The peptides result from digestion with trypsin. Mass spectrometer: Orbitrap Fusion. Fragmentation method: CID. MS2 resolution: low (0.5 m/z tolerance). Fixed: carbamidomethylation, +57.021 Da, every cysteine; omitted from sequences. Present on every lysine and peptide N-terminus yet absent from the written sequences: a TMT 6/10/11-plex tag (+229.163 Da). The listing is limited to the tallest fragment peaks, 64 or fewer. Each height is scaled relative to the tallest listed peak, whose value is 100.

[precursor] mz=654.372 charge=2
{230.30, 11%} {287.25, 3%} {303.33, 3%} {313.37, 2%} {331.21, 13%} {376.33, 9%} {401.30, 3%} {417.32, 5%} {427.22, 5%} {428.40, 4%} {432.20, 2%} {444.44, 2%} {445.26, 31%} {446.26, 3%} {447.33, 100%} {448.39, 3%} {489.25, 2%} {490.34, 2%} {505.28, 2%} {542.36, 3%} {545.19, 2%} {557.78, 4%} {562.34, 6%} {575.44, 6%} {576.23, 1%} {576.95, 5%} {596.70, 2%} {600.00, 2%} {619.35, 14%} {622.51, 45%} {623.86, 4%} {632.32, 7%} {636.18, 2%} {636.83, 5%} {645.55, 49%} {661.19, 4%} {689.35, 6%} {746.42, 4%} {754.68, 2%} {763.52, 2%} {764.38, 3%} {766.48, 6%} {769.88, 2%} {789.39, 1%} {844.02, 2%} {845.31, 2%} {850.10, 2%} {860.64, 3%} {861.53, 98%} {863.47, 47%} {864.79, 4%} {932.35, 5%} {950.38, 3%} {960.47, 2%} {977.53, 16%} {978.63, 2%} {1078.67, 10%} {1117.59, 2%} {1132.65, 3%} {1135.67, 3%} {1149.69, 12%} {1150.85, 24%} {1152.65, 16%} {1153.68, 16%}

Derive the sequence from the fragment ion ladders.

The neutral mass of the precursor (m/z 654.372, 2+) is 1306.729 Da.

y ladder (C-terminus first), start = water + proton (19.018):
y1 376.33: +357.31 = K(+229.16)
y2 447.33: +71.00 = A
y3 562.34: +115.01 = D
y4 619.35: +57.01 = G
y5 766.48: +147.13 = F
y6 863.47: +96.99 = P
y7 977.53: +114.06 = N
How far from the last y ion to MH+? 330.21 = T with the terminal +229.16

b-ion series, N-terminus onward, starting at 1.007 (a proton):
b1 331.21: +330.20 = T with the terminal +229.16
b2 445.26: +114.05 = N
b3 542.36: +97.10 = P
b4 689.35: +146.99 = F
b5 746.42: +57.07 = G
b6 861.53: +115.11 = D
b7 932.35: +70.82 = A
Step from the last b ion to MH+ less water: 357.38 = K(+229.16)

The matched peptide reads TNPFGDAK and has a calculated mass of 1306.729 Da.

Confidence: 99%
Ion assignments:
- y2, 447.33
- b6, 861.53
- precursor-18^2, 645.55
- y6, 863.47
- b2, 445.26
- y7, 977.53
- y4, 619.35
- b1, 331.21
- y1, 376.33
- y5, 766.48
- b4, 689.35
- y3, 562.34
- a2, 417.32
- b2-18, 427.22
- b7, 932.35
- b5, 746.42
- a1, 303.33
- b2 isotope, 446.26
- b3, 542.36
- y2 isotope, 448.39
- y7-17, 960.47
- y6^2, 432.20
- y7 isotope, 978.63